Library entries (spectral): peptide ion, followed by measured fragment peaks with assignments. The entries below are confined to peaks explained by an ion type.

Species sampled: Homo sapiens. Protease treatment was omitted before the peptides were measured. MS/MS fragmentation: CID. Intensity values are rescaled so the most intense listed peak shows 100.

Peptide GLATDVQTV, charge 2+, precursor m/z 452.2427
143.118	19	a2
171.113	10	b2
201.124	3	y2-H2O
219.134	38	y2
228.134	4	internal VQ
242.150	12	b3
329.182	11	y3-H2O
330.166	7	y3-NH3
343.198	37	b4
347.193	80	y3
428.251	18	y4-H2O
443.238	3	precursor-H2O++
458.225	20	b5
539.283	9	b6-H2O
543.278	11	y5-H2O
557.294	100	b6
561.289	35	y5
644.326	22	y6-H2O
662.336	9	y6
667.341	7	b7-H2O
685.353	67	b7
715.363	72	y7-H2O
733.374	9	y7
768.392	6	b8-H2O
786.401	26	b8
Confidence: 99%

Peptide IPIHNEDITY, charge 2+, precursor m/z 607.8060
182.081	7	y1
265.118	5	y2-H2O
283.129	42	y2
410.203	4	b7++
461.287	3	b4
466.747	5	b8++
508.264	36	b9-H2O++
517.269	46	b9++
542.259	4	y9-H2O++
551.262	4	y9++
575.333	5	b5
704.374	4	b6
706.318	2	internal PIHNED
819.400	14	b7
891.383	2	y7
914.473	2	b8-H2O
915.459	2	b8-NH3
932.484	100	b8
1015.523	11	b9-H2O
1033.531	39	b9
Confidence: 99%

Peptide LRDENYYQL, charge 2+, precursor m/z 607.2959
242.150	12	y2-H2O
243.134	6	y2-NH3
260.160	10	y2
292.129	11	internal YQ
406.196	5	y3-NH3
423.224	12	y3
469.208	9	b7-NH3++
477.718	17	b7++
532.743	9	b8-H2O++
533.236	60	b8-NH3++
541.749	100	b8++
586.288	6	y4
628.304	7	b5
791.368	47	b6
954.431	55	b7
1082.488	11	b8
Confidence: 99%